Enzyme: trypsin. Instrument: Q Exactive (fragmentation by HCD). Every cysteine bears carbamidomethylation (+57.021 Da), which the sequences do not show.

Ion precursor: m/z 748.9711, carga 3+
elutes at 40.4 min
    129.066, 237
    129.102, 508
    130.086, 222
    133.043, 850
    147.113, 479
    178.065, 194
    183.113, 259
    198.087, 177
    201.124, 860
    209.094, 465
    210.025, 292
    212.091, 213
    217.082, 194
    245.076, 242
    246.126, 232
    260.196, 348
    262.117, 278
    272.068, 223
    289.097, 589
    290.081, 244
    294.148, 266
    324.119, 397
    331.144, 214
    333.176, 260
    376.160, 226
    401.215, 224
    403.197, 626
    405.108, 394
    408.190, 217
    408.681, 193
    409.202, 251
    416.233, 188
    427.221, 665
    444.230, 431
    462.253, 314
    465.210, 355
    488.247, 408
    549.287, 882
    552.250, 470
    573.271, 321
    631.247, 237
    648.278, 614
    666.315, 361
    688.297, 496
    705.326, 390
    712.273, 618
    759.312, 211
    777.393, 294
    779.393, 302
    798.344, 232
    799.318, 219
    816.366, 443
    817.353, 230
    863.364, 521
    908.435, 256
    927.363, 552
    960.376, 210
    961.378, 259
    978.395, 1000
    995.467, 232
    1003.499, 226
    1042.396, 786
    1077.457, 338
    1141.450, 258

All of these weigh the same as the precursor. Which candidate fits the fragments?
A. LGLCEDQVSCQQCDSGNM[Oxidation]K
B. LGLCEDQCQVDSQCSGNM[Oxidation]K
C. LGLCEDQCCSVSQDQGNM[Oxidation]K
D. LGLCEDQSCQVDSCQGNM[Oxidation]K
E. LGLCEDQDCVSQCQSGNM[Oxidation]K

LGLCEDQCQVDSQCSGNM[Oxidation]K, listed as B.

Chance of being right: 98%
Explained peaks:
- 129.10: y1-H2O
- 130.09: y1-NH3
- 133.04: imm C(cam)
- 147.11: y1
- 294.15: y2
- 331.14: int GLC
- 401.22: y4-CH4SO
- 405.11: int CED
- 408.19: y3
- 416.23: a4
- 444.23: b4
- 465.21: y4
- 488.25: y5-CH4SO
- 552.25: y5
- 573.27: b5
- 648.28: y6-CH4SO
- 688.30: b6
- 712.27: y6
- 798.34: b7-H2O
- 799.32: b7-NH3
- 816.37: b7
- 863.36: y8-CH4SO
- 927.36: y8
- 978.40: y9-CH4SO
- 1042.40: y9
- 1077.46: y10-CH4SO
- 1141.45: y10